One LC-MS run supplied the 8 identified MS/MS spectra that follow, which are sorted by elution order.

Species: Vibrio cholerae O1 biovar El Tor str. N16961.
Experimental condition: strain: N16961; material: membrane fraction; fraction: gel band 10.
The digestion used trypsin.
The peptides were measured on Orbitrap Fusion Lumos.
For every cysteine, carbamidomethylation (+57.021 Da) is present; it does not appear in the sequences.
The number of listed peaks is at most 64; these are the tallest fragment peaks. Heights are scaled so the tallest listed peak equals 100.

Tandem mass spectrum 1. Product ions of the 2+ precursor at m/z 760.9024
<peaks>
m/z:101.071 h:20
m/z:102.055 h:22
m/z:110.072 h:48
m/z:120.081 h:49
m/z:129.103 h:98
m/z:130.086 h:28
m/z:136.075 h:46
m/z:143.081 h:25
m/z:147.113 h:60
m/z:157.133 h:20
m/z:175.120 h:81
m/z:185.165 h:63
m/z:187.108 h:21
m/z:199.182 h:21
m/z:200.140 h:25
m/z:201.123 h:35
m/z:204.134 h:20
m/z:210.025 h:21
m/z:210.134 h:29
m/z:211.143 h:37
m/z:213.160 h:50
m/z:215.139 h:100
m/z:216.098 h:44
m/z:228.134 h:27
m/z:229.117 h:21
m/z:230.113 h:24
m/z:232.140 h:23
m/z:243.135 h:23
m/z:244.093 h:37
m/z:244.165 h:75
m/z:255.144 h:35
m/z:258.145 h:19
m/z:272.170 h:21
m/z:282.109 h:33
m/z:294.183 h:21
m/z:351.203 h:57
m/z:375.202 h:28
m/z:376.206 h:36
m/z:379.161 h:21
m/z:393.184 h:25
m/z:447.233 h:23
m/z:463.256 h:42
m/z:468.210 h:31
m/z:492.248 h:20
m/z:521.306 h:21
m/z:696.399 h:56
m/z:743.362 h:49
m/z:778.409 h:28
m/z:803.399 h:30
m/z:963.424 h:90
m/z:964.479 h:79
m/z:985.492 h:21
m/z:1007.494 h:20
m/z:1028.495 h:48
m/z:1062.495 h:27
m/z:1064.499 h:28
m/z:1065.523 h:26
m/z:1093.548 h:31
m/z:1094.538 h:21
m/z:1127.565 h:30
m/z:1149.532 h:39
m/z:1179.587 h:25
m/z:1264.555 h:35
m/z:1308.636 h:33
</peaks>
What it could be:
#1 LVSQESVEQGGIFK, 0.90
Modifications: none; Bonds covered: 6 of 13; Measured neutral mass: 1519.790 Da; Order not fixed by the main ion series: L1-V2, S3-Q4, E5-V7, E8-Q9, G10-I12
Identified fragments:
immonium Q	101.071
immonium E	102.055
immonium F	120.081
y1-H2O	129.103
y1-NH3	130.086
y1	147.113
a2	185.165
b2	213.160
y2	294.183
y5	521.306
y7	778.409
y10	1093.548
y12	1308.636

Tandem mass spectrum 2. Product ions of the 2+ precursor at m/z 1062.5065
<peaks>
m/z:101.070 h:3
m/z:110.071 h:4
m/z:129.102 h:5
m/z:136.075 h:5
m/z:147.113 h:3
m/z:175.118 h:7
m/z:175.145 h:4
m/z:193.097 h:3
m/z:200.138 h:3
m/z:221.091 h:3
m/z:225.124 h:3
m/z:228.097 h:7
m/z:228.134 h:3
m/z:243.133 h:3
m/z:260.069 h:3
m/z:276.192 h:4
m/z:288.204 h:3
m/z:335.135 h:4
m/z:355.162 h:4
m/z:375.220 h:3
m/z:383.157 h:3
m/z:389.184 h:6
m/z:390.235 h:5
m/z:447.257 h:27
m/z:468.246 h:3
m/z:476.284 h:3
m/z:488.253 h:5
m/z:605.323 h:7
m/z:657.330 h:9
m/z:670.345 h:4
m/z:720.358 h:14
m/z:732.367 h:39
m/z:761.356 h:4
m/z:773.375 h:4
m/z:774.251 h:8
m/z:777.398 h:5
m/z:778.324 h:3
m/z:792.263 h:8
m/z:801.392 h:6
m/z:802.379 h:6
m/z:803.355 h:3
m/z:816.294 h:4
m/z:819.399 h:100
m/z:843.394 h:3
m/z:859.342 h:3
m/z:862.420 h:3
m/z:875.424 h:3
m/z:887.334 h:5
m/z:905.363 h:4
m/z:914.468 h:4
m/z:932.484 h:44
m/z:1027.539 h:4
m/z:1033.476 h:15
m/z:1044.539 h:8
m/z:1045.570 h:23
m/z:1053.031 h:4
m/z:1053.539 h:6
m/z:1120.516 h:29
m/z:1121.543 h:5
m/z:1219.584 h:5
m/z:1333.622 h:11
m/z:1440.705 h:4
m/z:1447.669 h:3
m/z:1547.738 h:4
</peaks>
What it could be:
#1 GYNIETLNVSPTDDETLSR, 0.99
Modifications: none; Bonds covered: 11 of 18; Measured neutral mass: 2122.998 Da; Order not fixed by the main ion series: G1-Y2, I4-E5, T6-L7, P11-D13, T16-S18
Identified fragments:
immonium Y	136.075
y1	175.118
a2	193.097
b2	221.091
b3	335.135
y4	476.284
y5	605.323
y6	720.358
b7-H2O	773.375
y9	1033.476
y10	1120.516
y11	1219.584
y12	1333.622
y14	1547.738

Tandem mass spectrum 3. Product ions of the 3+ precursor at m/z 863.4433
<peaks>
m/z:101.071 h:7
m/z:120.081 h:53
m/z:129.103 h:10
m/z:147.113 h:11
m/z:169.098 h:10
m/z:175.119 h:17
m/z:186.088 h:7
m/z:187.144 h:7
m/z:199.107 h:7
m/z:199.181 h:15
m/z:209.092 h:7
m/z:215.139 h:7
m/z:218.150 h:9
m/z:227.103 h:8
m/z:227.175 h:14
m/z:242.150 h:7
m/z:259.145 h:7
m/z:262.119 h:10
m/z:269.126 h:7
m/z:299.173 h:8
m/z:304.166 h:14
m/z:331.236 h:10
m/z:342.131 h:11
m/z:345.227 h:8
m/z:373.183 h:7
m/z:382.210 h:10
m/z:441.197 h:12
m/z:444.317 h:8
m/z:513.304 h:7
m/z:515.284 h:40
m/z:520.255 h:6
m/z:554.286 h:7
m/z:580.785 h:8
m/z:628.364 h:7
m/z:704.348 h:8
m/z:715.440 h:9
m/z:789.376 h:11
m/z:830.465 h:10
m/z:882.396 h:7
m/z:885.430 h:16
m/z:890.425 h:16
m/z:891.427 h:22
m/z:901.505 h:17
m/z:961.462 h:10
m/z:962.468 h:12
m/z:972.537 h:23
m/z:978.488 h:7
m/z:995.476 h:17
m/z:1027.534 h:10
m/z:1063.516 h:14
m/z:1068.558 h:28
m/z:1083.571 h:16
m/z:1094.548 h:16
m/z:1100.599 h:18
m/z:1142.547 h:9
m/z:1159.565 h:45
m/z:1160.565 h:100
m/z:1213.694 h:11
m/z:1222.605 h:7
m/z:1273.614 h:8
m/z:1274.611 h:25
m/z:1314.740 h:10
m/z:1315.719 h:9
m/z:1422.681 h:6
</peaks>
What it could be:
#1 HGLSEEQTLVQQGLPEDVIPEAAK, 0.90
Modifications: none; Bonds covered: 10 of 23; Measured neutral mass: 2587.308 Da; Order not fixed by the main ion series: H1-T8, Q12-G13, P15-V18, P20-A22
Identified fragments:
immonium Q	101.071
y1-H2O	129.103
y1	147.113
y2	218.150
y5	515.284
y6	628.364
b13++	704.348
b8	882.396
b9	995.476
y10	1068.558
b10	1094.548
b11	1222.605

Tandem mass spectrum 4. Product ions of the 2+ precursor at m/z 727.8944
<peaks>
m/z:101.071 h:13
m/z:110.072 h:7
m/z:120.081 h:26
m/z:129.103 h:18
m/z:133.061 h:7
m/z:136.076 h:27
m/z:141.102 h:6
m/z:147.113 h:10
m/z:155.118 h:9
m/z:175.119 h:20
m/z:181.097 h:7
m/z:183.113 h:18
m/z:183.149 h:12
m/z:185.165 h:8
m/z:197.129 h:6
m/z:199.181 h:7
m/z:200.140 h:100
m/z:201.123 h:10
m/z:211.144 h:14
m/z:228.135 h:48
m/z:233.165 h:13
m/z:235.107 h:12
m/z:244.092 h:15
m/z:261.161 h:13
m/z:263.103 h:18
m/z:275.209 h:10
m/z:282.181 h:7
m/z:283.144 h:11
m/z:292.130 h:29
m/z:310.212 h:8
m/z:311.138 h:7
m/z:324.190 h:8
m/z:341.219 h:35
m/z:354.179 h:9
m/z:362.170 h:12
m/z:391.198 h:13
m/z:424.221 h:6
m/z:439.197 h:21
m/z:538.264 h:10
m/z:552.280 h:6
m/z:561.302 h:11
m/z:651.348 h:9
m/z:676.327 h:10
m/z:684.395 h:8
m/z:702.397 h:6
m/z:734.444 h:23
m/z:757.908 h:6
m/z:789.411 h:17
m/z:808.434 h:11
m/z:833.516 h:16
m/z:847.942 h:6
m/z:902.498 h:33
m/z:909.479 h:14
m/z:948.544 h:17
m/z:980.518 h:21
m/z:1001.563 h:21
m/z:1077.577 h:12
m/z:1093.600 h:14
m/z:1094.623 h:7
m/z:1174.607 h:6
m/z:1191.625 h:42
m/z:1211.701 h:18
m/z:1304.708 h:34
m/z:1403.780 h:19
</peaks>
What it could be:
#1 DQPLVLLDSAVER, 0.90
Modifications: none; Bonds covered: 7 of 12; Measured neutral mass: 1453.774 Da; Order not fixed by the main ion series: D1-Q2, P3-L4, S9-E12
Identified fragments:
immonium Q	101.071
y1	175.119
b2	244.092
y5	561.302
y6	676.327
y7	789.411
y8	902.498
y9	1001.563
y11	1211.701

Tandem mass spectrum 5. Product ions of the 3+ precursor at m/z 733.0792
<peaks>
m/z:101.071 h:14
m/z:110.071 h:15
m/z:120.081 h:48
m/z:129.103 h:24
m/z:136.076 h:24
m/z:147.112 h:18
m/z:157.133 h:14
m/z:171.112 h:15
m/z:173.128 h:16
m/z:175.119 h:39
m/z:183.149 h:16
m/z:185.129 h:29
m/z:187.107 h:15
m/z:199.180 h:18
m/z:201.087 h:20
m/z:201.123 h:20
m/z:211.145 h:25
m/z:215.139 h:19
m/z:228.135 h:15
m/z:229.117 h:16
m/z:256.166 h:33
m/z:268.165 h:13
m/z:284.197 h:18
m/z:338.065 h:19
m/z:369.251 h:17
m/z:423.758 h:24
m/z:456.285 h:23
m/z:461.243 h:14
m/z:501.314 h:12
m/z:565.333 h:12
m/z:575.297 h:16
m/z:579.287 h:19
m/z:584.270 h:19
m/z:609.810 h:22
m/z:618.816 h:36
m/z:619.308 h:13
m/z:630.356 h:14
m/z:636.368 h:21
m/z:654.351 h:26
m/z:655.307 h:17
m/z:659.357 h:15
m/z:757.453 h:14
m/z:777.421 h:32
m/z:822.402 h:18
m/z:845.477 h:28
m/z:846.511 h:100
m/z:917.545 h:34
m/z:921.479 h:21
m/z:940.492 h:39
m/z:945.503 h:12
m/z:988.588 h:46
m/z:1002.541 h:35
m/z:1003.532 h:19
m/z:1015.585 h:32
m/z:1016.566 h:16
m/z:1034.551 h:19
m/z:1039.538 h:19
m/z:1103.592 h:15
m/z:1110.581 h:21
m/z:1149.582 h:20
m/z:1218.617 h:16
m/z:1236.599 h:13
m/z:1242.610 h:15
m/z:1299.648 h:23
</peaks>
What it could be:
#1 LAVATPTQGAEAVAAPLAGTIFK, 0.99
Modifications: none; Bonds covered: 11 of 22; Measured neutral mass: 2196.216 Da; Order not fixed by the main ion series: L1-A2, A4-T5, P6-E11, P16-L17, G19-F22
Identified fragments:
immonium Q	101.071
immonium F	120.081
y1-H2O	129.103
y1	147.112
a2	157.133
b2	185.129
b3	284.197
y8++	423.758
b5	456.285
y5	565.333
PTQGAE internal	584.270
y6	636.368
y8	846.511
y9	917.545
y10	988.588
b11	1039.538
b12	1110.581
Likely also present: AALIISPSFGSSQYFEQVVR [z=3] - y1 175.119, b3 256.166, b4 369.251, y4 501.314, y5 630.356, y6 777.421, y7 940.492, y10 1242.610

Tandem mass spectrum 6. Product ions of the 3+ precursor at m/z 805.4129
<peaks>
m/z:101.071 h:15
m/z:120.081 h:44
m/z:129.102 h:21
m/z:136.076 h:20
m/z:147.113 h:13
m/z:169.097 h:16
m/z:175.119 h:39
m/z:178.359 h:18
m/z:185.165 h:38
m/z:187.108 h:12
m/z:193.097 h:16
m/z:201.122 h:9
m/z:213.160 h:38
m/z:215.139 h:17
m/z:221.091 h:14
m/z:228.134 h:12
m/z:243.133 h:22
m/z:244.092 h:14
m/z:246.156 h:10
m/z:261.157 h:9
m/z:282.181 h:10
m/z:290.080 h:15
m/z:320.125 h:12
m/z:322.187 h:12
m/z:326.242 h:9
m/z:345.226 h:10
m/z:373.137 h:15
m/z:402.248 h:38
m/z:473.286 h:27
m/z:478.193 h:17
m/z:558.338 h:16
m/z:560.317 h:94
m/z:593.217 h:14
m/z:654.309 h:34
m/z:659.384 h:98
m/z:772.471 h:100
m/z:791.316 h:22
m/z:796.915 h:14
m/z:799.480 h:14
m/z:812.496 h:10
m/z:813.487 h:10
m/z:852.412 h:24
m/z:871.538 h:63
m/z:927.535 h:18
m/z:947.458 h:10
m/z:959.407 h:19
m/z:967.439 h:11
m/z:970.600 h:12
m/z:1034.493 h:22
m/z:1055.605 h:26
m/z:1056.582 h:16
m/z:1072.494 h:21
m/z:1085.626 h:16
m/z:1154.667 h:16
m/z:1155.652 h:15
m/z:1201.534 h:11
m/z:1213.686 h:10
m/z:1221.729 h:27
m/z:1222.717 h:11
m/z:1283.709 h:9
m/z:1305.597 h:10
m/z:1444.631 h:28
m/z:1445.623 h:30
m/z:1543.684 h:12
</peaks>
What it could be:
#1 GYAGEDPTPALEGADVVLVSAGVAR, 0.99
Modifications: none; Bonds covered: 18 of 24; Measured neutral mass: 2413.217 Da; Order not fixed by the main ion series: G1-Y2, A3-E5, P7-T8, P9-A10, G13-A14
Identified fragments:
immonium Y	136.076
PA internal	169.097
y1	175.119
VL-CO internal	185.165
VS internal	187.108
a2	193.097
VL internal	213.160
LE-CO internal	215.139
b2	221.091
AGV internal	228.134
LE internal	243.133
GAD internal	244.092
y2	246.156
PAL internal	282.181
y3	345.226
AGED internal	373.137
y4	402.248
y5	473.286
b5	478.193
y6	560.317
b6	593.217
y7	659.384
y8	772.471
b8	791.316
y9	871.538
b10	959.407
y10	970.600
b11	1072.494
y11	1085.626
b12	1201.534
y13	1213.686
b15	1444.631
b15 isotope	1445.623
b16	1543.684

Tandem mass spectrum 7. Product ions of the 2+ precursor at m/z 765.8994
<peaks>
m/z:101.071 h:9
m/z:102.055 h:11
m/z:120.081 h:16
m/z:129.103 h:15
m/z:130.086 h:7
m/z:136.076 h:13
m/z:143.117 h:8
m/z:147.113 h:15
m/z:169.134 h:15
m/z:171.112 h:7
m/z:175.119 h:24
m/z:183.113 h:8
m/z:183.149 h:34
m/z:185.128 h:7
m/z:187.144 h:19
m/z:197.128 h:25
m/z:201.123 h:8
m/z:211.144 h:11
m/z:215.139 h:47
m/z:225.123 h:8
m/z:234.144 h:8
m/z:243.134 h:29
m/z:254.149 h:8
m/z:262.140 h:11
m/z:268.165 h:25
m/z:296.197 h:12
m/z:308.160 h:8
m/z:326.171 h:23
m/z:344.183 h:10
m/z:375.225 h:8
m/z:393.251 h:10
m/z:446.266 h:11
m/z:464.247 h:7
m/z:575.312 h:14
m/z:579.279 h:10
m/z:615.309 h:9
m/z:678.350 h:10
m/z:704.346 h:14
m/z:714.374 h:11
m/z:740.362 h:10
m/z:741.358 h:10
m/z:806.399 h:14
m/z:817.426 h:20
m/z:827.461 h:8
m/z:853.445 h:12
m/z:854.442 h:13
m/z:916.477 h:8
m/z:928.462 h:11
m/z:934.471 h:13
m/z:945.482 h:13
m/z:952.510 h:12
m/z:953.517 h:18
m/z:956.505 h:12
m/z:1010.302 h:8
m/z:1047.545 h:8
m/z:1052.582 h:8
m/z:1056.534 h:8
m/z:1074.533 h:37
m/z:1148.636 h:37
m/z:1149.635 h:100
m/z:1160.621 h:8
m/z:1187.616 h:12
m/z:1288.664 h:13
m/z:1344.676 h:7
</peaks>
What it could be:
#1 ELTIEQLEEALDK, 0.99
Modifications: none; Bonds covered: 11 of 12; Measured neutral mass: 1529.784 Da; Order not fixed by the main ion series: E1-L2
Identified fragments:
immonium Q	101.071
a1	102.055
y1-H2O	129.103
y1-NH3	130.086
y1	147.113
a2	215.139
b2-H2O	225.123
b2	243.134
y2	262.140
b3-H2O	326.171
b3	344.183
y3	375.225
y4	446.266
y8-H2O++	464.247
y5	575.312
y6	704.346
b6	714.374
y7	817.426
b7	827.461
y8-NH3	928.462
y8	945.482
b8	956.505
y9-H2O	1056.534
y9	1074.533
y10	1187.616
y11	1288.664
Likely also present: GLPIPVVITVYSDR [z=2] - b2 171.112, y1 175.119, b3 268.165, y6 740.362, y7 853.445, y8 952.510, y10 1148.636

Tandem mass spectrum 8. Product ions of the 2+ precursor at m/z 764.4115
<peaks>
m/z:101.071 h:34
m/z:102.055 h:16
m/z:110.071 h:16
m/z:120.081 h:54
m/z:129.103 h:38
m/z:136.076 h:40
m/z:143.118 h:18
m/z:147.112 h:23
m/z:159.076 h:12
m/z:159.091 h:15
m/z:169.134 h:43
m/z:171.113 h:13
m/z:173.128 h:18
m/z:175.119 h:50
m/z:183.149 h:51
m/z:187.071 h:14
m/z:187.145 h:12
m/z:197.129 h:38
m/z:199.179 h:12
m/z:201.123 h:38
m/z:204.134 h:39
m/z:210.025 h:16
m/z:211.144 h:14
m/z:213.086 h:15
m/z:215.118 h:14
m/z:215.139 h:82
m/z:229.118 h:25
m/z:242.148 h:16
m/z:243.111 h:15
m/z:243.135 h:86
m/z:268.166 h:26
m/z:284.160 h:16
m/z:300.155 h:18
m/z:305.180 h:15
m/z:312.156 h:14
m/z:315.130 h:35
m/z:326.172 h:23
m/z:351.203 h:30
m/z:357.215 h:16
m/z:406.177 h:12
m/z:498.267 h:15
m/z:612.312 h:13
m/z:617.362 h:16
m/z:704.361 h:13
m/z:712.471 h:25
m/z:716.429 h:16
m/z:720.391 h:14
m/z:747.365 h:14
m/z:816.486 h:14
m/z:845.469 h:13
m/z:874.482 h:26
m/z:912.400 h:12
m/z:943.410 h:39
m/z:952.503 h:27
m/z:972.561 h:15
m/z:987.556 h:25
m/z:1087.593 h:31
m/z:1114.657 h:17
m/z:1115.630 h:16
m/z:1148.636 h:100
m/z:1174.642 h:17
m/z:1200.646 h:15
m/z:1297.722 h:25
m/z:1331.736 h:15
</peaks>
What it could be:
#1 VMPLDMEPTLLLR, 0.90
Modifications: none; Bonds covered: 6 of 12; Measured neutral mass: 1526.808 Da; Order not fixed by the main ion series: V1-M2, M6-E7, P8-L12
Identified fragments:
immonium E	102.055
y1	175.119
y6	712.471
y8	972.561
y9	1087.593
y10	1200.646
y11	1297.722